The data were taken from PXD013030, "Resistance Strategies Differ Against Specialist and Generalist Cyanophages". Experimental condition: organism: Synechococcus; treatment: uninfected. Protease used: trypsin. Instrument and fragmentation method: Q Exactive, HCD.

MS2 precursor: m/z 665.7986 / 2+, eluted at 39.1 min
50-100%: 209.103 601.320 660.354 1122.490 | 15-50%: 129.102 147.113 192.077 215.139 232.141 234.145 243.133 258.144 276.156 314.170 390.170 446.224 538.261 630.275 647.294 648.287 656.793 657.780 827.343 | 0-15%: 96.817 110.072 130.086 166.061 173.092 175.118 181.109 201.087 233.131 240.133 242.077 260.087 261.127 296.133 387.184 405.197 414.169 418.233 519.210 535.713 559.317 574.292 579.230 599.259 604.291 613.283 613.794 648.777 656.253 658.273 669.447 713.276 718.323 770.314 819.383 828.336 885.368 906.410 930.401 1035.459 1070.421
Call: AHSESTASNPDSK (almost certain)
Modified residues: none
Elemental formula: C52H83N17O24
Calculated mass: 1329.5797 Da
Cleavages seen: 9 of 12
Neutral mass: 1329.583 Da
What each peak is: 110.072: Imm-H; 129.102: y1-H2O; 130.086: y1-NH3; 147.113: y1; 181.109: a2; 209.103: b2; 234.145: y2; 296.133: b3; 446.224: y4; 630.275: y12++; 647.294: y6; 656.793: precursor-H2O++; 819.383: y8; 885.368: b9; 906.410: y9; 1035.459: y10; 1122.490: y11